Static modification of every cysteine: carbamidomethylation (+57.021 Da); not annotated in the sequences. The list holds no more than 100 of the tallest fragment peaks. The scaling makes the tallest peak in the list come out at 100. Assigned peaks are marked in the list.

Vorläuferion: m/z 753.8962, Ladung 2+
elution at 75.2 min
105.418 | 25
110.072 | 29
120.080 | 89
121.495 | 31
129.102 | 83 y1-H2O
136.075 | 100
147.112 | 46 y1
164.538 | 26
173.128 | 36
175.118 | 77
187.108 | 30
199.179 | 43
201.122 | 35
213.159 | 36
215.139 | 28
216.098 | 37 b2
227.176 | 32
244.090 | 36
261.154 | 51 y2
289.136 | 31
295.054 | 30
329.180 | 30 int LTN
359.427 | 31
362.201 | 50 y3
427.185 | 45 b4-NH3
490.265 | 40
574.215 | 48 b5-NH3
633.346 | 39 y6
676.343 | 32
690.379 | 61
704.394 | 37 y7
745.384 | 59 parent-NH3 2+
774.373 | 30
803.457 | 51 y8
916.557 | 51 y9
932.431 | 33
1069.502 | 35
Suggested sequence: QSDLM[Oxidation]IVAGTLTNK
Match probability: 50%
Alternatives: QSDIM[Oxidation]IVAGTLTNK (prob. 50%)
Observed mass: 1505.778 Da

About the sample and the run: Seawater sequentially filtered (10, 3, 0.2 µm); 0.2 µm filter proteins extracted, TCA precipitated, SDS-PAGE separated into 20 gel slices, in-gel trypsin digestion; label-free LC-MS/MS on Q Exactive. Proteolysis was carried out with trypsin. Spectra were recorded on Q Exactive using HCD fragmentation.